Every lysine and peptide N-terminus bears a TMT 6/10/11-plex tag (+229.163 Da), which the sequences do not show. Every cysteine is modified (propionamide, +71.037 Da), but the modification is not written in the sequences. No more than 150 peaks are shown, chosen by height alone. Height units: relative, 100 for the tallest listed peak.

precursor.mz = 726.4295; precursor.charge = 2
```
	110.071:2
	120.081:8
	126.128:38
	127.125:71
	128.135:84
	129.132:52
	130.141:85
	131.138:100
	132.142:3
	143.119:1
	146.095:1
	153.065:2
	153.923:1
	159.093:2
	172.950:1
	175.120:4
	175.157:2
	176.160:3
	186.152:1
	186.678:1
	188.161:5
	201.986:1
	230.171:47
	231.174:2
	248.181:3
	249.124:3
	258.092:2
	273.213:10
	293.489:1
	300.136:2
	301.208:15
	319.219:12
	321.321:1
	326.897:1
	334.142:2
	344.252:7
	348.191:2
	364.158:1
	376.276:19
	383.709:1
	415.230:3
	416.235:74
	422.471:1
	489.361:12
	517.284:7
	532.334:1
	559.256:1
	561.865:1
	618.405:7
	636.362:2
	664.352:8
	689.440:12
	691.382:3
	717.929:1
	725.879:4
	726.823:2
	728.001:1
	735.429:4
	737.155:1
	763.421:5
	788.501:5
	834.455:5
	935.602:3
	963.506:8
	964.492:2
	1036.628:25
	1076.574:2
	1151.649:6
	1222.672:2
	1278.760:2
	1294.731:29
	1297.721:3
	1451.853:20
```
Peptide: AN[Deamidated]TFVAELK (99%)
Precursor error: +0.5 ppm | Bond coverage: 8 of 8 | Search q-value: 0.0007 | Source protein: Malate dehydrogenase, mitochondrial (Mdh2, P08249) | Taxon: Mus musculus | Neutral mass: 1450.844 Da | Stretches of unproven order: none
Fragment ions:
120.081	Imm-F
126.128	tag reporter
127.125	tag reporter
128.135	tag reporter
129.132	tag reporter
130.141	tag reporter
131.138	tag reporter
132.142	tag reporter 13C
230.171	tag ion
231.174	tag ion 13C
249.124	internal TF
273.213	a1
301.208	b1
348.191	internal TFV
376.276	y1
416.235	b2
489.361	y2
517.284	b3
618.405	y3
636.362	a4
664.352	b4
689.440	y4
735.429	a5
763.421	b5
834.455	b6
963.506	b7
1036.628	y7
1151.649	y8
1451.853	parent

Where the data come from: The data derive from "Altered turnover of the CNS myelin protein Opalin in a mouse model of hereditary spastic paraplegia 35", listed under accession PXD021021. The sample analysed here came from Mus musculus. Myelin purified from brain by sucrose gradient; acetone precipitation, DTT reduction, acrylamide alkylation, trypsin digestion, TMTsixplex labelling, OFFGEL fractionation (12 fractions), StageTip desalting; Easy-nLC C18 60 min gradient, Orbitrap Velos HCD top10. Recorded for this sample: material: brain myelin; mixed conditions: wild type and FA2H knockout at 6, 13 and 17 months. Cleavage enzyme: trypsin. Measured on LTQ Orbitrap Velos. Note that fragments of known charge are reported as if singly charged.